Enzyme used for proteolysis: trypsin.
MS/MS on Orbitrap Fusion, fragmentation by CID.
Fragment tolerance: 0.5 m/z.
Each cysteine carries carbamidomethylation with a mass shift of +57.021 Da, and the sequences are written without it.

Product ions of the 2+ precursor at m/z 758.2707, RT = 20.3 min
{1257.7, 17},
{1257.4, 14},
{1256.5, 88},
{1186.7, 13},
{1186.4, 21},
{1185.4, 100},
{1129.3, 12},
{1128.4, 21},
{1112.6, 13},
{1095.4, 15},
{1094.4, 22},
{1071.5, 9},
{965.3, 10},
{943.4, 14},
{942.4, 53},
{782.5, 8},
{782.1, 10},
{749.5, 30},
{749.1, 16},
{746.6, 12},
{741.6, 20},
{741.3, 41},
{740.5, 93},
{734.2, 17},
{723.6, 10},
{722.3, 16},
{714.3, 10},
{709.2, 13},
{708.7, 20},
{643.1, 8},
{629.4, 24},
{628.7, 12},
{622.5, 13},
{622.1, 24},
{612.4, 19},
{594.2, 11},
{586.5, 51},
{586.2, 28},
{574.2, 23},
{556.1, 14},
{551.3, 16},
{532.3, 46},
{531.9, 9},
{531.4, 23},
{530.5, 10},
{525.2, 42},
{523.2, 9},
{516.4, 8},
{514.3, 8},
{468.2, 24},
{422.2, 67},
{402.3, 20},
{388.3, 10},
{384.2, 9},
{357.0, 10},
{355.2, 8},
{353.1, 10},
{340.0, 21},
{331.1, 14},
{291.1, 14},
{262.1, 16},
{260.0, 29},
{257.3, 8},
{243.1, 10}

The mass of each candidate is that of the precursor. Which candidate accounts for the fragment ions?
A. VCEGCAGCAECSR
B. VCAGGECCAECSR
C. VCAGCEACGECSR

B, sequence VCAGGECCAECSR. Matched b and y ions stand at 12 for A, 19 for B and 14 for C.

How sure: 99%
Fragment matches:
- b2, 260.0
- y2, 262.1
- b3, 331.1
- b4, 388.3
- y3, 422.2
- y4, 551.3
- b6, 574.2
- b7, 734.2
- precursor-H2O 2+, 749.5
- y7, 942.4
- y7 isotope, 943.4
- b9, 965.3
- y8, 1071.5
- b10, 1094.4
- b10 isotope, 1095.4
- y9, 1128.4
- y9 isotope, 1129.3
- y10, 1185.4
- y10 isotope, 1186.4
- y11, 1256.5
- y11 isotope, 1257.4